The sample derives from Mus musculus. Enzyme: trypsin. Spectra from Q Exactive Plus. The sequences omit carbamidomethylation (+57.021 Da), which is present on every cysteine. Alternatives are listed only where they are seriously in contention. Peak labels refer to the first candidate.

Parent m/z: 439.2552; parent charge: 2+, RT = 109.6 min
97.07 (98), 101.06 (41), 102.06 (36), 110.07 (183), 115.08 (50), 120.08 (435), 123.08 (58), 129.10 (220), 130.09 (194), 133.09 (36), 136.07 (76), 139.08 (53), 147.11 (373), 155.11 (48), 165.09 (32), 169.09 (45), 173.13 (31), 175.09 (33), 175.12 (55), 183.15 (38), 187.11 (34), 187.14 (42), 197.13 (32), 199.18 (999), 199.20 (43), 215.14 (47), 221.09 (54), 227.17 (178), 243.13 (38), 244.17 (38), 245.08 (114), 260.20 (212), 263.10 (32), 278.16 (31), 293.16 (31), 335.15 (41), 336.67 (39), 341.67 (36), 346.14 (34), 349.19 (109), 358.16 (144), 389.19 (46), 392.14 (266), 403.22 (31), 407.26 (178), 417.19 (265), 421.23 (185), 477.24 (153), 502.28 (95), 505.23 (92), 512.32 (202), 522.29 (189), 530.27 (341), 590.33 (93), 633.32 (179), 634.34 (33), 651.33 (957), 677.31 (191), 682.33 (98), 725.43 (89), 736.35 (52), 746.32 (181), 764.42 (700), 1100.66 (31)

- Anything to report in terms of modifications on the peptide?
  None.

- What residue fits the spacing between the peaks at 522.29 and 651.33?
  The gap amounts to 129.04; the matching residue is glutamate (E) at residue mass 129.04.

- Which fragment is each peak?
  a2+ = 199.18 | y5+ = 651.33 | y6+ = 764.42 | immonium F = 120.08 | y1+ = 147.11 | int EDF = 392.14 | y1-H2O+ = 129.10 | y2+ = 260.20 | y1-NH3+ = 130.09 | y4+ = 522.29 | y5-H2O+ = 633.32 | b2+ = 227.17 | y3+ = 407.26 | int LED = 358.16 | int ED = 245.08 | int LEDF = 505.23 | int LE-CO = 215.14 | int LE = 243.13 | immonium E = 102.06 | int DF = 263.10

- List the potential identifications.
  1) LLEDFLK, 99%

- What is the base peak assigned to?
  m/z 199.18 corresponds to a2+, i.e. the first 2 residues (LL), charge 1+, minus CO.

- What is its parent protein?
  Ral guanine nucleotide dissociation stimulator-like 3 (Rgl3, Q3UYI5), residues 192 to 198.